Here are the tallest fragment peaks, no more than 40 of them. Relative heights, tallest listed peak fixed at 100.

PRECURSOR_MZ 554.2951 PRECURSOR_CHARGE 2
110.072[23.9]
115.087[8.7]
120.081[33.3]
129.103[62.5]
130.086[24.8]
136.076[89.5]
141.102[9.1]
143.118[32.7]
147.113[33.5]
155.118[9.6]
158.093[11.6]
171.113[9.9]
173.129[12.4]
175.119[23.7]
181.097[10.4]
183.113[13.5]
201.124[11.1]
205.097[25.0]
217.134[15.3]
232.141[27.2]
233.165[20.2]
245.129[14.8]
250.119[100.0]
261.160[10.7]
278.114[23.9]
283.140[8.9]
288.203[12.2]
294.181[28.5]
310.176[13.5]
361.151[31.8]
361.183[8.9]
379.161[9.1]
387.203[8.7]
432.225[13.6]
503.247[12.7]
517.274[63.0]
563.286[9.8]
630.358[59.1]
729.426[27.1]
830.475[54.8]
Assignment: (cam)-GYTVLGVEGR
How sure: likely
Other possibilities: -
What each peak is:
* 175.119 = y1 +R
* 232.141 = y2 +G
* 361.183 = y3 +E
* 517.274 = y5 +GV
* 630.358 = y6 +L
* 729.426 = y7 +V
* 830.475 = y8 +T
* 278.114 = b2 +(cam)-GY
* 379.161 = b3 +T
* 158.093 = y1-NH3
* 361.151 = b3-H2O
* 250.119 = a2
* 143.118 = internal-LG-CO
* 171.113 = internal-LG
* 173.129 = internal-TV-CO
* 183.113 = internal-TV-H2O
* 201.124 = internal-TV
* 136.076 = imm Y

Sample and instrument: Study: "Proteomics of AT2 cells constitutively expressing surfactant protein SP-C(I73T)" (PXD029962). Origin (species): Mus musculus. Sample details: strain: C57BL/6J; material: isolated lung alveolar type 2 cells; genotype: Sftpc I73T knock-in (I73T/CreERT). The protein sample was treated with trypsin for digestion. Spectra were recorded on Q Exactive HF using HCD fragmentation.